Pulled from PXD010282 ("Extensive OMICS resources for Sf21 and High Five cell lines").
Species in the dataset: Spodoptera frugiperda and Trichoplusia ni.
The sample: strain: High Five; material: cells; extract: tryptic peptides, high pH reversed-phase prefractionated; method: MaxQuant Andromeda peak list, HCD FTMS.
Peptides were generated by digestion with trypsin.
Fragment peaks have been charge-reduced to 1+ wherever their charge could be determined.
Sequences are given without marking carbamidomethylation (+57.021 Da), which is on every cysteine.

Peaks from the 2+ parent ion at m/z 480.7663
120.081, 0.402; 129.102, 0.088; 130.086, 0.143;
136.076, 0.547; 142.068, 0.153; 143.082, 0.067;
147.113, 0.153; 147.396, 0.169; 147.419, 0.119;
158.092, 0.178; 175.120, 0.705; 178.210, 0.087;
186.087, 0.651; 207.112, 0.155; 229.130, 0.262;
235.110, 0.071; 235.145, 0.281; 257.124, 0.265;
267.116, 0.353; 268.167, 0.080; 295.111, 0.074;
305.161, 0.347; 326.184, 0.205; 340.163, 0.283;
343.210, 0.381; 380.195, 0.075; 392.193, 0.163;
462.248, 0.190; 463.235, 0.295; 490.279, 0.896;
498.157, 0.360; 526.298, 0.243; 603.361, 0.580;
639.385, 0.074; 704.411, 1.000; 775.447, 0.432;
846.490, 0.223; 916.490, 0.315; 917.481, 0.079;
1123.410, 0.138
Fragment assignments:
immonium F: 120.081
internal-AA: 143.082
a2: 158.092
y1: 175.120
b2: 186.087
a3: 229.130
b3: 257.124
y3-NH3: 326.184
b4-H2O: 340.163
y3: 343.210
y4: 490.279
y5: 603.361
y6: 704.411
y7: 775.447
y8: 846.490
Proposed sequence: (carb)-AAATLFPAR
Match confidence: probable, 90%
Modifications: carbamylation on the N-terminus; Calculated mass: 959.5189 Da; Matched intensity: 58%; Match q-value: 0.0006; From protein: Eukaryotic translation initiation factor 3 subunit A (LOC113502878, A0A7E5WI27); Organism: Trichoplusia ni; Precursor neutral mass: 959.518 Da; Order not shown by the fragments: P7-A8